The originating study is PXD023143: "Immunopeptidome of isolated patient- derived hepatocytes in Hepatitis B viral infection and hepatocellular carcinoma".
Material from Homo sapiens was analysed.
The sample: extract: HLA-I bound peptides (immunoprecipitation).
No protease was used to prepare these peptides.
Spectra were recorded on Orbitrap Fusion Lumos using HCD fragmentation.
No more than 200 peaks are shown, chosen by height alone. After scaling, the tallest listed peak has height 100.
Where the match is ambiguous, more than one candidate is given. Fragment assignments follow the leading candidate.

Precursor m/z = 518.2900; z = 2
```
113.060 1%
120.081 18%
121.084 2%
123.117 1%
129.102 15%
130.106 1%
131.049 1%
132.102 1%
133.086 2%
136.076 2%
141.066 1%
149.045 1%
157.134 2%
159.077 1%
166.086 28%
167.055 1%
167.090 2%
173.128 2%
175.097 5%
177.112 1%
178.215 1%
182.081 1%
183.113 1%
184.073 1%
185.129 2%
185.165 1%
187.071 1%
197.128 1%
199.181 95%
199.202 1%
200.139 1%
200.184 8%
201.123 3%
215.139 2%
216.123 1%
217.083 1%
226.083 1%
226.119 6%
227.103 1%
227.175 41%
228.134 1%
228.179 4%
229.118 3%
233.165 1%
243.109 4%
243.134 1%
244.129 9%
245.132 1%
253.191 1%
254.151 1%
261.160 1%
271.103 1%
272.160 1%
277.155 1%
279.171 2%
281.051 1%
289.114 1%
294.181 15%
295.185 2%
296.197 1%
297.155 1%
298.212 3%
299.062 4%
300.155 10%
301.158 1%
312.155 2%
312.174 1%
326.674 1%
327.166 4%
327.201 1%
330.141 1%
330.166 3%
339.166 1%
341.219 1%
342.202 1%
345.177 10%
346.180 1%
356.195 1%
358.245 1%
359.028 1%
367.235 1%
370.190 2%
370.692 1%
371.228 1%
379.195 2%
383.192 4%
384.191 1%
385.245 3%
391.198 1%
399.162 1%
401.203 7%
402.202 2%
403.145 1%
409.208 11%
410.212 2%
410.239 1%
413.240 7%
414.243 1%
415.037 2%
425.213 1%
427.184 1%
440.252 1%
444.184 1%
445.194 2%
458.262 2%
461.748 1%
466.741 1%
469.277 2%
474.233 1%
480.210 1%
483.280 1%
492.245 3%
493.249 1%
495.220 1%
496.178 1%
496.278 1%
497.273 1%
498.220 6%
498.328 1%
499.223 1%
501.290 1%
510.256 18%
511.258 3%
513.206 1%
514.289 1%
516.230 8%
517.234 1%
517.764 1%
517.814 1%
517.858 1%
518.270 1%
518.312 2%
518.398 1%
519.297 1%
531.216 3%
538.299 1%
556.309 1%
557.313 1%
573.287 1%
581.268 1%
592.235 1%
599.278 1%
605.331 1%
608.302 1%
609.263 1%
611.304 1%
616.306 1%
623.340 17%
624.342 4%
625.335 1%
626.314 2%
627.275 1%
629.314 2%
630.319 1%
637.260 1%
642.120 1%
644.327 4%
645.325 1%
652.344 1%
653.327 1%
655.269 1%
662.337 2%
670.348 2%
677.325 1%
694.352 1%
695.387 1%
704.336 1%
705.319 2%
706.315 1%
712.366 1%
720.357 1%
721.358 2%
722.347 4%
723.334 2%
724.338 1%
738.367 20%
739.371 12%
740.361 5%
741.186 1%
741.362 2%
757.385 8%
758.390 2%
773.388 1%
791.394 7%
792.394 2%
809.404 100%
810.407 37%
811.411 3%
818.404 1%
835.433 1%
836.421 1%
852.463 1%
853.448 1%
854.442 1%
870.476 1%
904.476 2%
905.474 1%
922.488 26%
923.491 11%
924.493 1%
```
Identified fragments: y1 +F at 166.086 | y2 +K at 294.181 | y3 +D at 409.208 | y4 +T at 510.256 | y5 +I at 623.340 | y5++ at 312.174 | y6 +D at 738.367 | y7 +A at 809.404 | y8 +L at 922.488 | y8++ at 461.748 | b2 +LL at 227.175 | b3 +A at 298.212 | b4 +D at 413.240 | y2-NH3 at 277.155 | y3-H2O at 391.198 | y4-H2O at 492.245 | y5-H2O at 605.331 | y6-H2O at 720.357 | y7-H2O at 791.394 | y8-H2O at 904.476 | a2 at 199.181 | a4 at 385.245 | LA-CO internal at 157.134 | AD-CO internal at 159.077 | LA internal at 185.129 | AD internal at 187.071 | IT-H2O internal at 197.128 | DI-CO internal at 201.123 | IT internal at 215.139 | TD internal at 217.083 | DI internal at 229.118 | DK internal at 244.129 | LAD internal at 300.155 | DIT-H2O internal at 312.155 | TDK-H2O internal at 327.166 | DIT internal at 330.166 | TDK internal at 345.177 | ADIT internal at 401.203 | DITD internal at 445.194 | ITDK internal at 458.262 | imm F at 120.081 | imm F 13C at 121.084 | y1 13C at 167.090 | a2 13C at 200.184 | b2 13C at 228.179 | DK internal 13C at 245.132 | y2 13C at 295.185 | LAD internal 13C at 301.158 | TDK internal 13C at 346.180 | ADIT internal 13C at 402.202 | y3 13C at 410.212 | b4 13C at 414.243 | y4-H2O 13C at 493.249 | y4 13C at 511.258 | y5 13C at 624.342 | y6 13C at 739.371 | y7-H2O 13C at 792.394 | y7 13C at 810.407 | y7 13C2 at 811.411 | y8-H2O 13C at 905.474 | y8 13C at 923.491 | y8 13C2 at 924.493
Possible sequences:
1. LLADITDKF - confident, 99%
Mass error: +0.6 ppm
Bonds covered: 8 of 8
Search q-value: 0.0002
Species: Homo sapiens
Residues whose order the peaks leave open: none
Another precursor seems to contribute: ILNQSNSIF (2+), giving y2 at 279.171 | b3 at 341.219 | b4 at 469.277 | b5 at 556.309 | b6 at 670.348 | b7 at 757.385